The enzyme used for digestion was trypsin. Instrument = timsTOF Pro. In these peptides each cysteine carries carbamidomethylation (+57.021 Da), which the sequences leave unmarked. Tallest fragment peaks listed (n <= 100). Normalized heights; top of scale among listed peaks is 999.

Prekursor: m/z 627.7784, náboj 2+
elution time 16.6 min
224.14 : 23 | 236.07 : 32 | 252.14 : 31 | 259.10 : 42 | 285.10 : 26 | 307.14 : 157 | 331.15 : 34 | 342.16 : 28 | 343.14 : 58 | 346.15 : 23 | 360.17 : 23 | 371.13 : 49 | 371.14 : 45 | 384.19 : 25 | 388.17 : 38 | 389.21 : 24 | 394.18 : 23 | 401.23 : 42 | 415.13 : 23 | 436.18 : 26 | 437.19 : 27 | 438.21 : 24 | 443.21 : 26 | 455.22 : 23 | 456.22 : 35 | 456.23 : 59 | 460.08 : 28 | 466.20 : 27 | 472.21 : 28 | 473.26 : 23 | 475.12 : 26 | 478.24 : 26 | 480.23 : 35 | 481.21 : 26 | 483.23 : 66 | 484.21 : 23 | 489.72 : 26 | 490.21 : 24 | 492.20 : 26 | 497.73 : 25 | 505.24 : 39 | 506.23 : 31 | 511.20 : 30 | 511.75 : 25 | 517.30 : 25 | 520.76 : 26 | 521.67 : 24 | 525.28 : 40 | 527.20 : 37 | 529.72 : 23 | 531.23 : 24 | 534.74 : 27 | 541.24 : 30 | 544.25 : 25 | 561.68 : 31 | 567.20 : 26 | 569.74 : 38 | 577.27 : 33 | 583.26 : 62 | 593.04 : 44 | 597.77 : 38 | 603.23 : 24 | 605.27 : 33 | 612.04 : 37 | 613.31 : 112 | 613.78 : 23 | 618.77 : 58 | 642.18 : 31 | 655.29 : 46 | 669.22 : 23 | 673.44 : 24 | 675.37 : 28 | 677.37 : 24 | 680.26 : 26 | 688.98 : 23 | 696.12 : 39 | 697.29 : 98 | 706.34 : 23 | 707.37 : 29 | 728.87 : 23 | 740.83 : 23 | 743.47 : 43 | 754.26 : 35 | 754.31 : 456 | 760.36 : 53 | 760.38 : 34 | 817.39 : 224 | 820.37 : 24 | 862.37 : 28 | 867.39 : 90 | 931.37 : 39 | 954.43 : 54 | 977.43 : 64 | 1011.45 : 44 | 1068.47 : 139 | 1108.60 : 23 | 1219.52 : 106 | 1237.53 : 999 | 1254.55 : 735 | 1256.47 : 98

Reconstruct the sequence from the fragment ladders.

Converting the precursor at m/z 627.7784 (2+) to neutral mass gives 1253.542 Da.

y ladder (C-terminus first), start = water + proton (19.018):
y2 307.14: +288.12 = possibly C(+57.02) + K (order not shown)
y3 436.18: +129.04 = E
y4 583.26: +147.08 = F
y5 697.29: +114.03 = N
y6 754.31: +57.02 = G
y7 867.39: +113.08 = L/I
y8 954.43: +87.04 = S
y9 1011.45: +57.02 = G
y10 1068.47: +57.02 = G
Interval from the last y ion to the full peptide (MH+): 186.08 = W

What the steps support is WGGSLGNFE[288.12]; they leave the rest open. Mass does not tell L from I, so L stands for either.

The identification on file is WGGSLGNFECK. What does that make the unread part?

Gap 288.12 -> C(+57.02)K (288.126)
Whole peptide: calculated 1253.550 Da, measured 1253.542.

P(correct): 0.99
Fragment matches: {"307.14": "y2", "436.18": "y3", "583.26": "y4", "697.29": "y5", "754.31": "y6", "867.39": "y7", "954.43": "y8", "1011.45": "y9", "506.23": "y9(2+)", "1068.47": "y10", "534.74": "y10(2+)", "680.26": "y5-NH3", "483.23": "b5-H2O", "655.29": "b7-NH3", "618.77": "precursor-H2O(2+)", "1254.55": "precursor"}